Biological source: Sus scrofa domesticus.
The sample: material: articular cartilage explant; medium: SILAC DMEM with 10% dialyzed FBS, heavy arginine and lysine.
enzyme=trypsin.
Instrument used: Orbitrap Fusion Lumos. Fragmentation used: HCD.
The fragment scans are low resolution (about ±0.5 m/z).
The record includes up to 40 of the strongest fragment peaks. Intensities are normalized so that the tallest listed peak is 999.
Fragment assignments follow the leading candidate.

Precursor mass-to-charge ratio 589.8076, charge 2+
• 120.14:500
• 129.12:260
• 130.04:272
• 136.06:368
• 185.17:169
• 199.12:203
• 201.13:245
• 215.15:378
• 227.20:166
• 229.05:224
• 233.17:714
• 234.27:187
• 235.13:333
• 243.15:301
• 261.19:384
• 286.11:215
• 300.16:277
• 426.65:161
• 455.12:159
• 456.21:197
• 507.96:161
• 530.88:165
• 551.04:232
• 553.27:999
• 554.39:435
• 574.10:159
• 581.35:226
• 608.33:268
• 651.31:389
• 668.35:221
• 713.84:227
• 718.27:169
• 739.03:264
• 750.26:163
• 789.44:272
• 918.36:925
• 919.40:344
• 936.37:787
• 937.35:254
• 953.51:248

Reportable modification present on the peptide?
Yes. Modification list: a heavy SILAC label on R10.

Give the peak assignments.
185.17 y1, 286.11 y2, 651.31 y5, 750.26 y6, 936.37 y8, 243.15 b2, 300.16 b3, 215.15 a2, 120.14 immonium F, 937.35 y8 13C

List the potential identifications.
LEGEVFFATR[Label:13C(6)15N(4)] (confidence 99%)

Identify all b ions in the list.
b2 and b3.

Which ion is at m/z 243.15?
m/z: 243.15 | Ion: b2 | Description: the first 2 residues (LE), charge 1+

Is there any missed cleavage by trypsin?
Missed cleavages: none.

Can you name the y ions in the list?
y1, y2, y5, y6 and y8.